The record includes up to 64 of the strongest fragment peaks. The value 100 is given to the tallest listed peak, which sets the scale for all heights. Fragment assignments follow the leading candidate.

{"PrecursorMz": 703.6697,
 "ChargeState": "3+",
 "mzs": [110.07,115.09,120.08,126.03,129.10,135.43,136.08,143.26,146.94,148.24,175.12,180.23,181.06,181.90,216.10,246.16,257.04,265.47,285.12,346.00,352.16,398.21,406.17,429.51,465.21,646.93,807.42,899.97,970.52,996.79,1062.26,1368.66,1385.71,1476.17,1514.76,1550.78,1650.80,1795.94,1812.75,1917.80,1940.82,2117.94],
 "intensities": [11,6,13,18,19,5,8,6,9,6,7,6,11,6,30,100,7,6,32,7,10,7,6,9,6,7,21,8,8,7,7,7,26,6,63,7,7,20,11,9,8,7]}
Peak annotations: 175.12 y1 +R | 246.16 y2 +A | 1385.71 y13 | 1514.76 y14 +E | 807.42 y15²⁺ +V | 216.10 b2 +SQ | 1795.94 y17-H3PO4 | 285.12 b3-H3PO4 | 398.21 b4-H3PO4
Proposed peptide: SQS[Phospho]LVEAASNRTEPVVDAR, fairly high
Mods: phosphorylation on S3
Monoisotopic mass: 2107.9899 Da
Explained intensity: 53%
Bond coverage: 6 of 18
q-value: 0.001
From protein: HECT-type E3 ubiquitin transferase (A0A913Y1G1)
Protein positions: 836-854
Residues whose order the peaks leave open: S1-Q2, S3-L4, A7-D17

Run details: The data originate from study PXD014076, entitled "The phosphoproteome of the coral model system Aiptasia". The sample comes from Exaiptasia diaphana. Phosphoproteomics of the sea anemone Aiptasia comparing aposymbiotic (symbiont-free) and symbiotic anemones. Experimental condition: material: whole anemones; extract: TiO2 phosphopeptide enrichment after high pH fractionation. Enzyme used for proteolysis: trypsin. Where isotope peaks gave a fragment's charge, it was converted to its singly charged m/z.